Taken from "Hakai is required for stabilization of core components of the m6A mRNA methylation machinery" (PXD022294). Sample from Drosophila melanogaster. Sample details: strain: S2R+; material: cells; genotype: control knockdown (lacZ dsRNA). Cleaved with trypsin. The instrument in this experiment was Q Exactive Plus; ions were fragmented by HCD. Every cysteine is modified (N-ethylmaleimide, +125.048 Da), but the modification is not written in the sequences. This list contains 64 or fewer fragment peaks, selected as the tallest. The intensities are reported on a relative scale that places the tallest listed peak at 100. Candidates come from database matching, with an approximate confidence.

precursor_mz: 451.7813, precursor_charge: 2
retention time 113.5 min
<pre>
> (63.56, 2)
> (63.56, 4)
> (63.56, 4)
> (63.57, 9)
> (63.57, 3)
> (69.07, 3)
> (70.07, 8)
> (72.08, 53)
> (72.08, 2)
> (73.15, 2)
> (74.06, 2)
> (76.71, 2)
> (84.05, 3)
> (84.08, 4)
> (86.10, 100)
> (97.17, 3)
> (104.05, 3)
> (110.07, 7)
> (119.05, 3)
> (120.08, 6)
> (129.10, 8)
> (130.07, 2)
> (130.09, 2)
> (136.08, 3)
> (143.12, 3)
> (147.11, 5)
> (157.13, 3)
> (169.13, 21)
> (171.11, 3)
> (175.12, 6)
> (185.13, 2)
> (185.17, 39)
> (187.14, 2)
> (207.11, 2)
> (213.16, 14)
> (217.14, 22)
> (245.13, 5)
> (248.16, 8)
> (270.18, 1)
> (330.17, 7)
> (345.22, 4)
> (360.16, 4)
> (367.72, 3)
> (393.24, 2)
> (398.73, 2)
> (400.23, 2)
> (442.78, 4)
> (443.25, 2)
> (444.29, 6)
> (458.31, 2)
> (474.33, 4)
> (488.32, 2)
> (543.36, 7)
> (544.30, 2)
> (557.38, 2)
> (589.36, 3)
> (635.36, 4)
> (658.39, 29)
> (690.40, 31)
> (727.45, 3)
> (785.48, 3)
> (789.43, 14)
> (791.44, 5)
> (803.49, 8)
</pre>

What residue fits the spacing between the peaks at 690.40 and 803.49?
Observed 113.09, residue mass 113.08, matched to leucine or isoleucine (L/I).

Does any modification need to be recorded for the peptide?
No modification to report.

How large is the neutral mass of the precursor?
Multiplying (m/z − 1.00728) by 2 gives a neutral mass of 901.548 Da.

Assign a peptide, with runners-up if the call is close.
{"VLTDLITK": 0.99}

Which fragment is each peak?
* 147.11 = y1
* 248.16 = y2
* 474.33 = y4
* 589.36 = y5
* 690.40 = y6
* 803.49 = y7
* 213.16 = b2
* 129.10 = y1-H2O
* 130.09 = y1-NH3
* 785.48 = y7-H2O
* 393.24 = y7-H2O^2
* 185.17 = a2
* 442.78 = precursor-H2O^2
* 330.17 = internal-LTD
* 443.25 = internal-LTDL
* 72.08 = imm. V
* 74.06 = imm. T
* 84.08 = imm. K-NH3
* 86.10 = imm. L/I
Probable co-eluting peptide: IGVM[Oxidation]SLIR (2+, m/z 452.77): b2 171.11, y1 175.12, b3 270.18, y4 488.32, y5 635.36, y7 791.44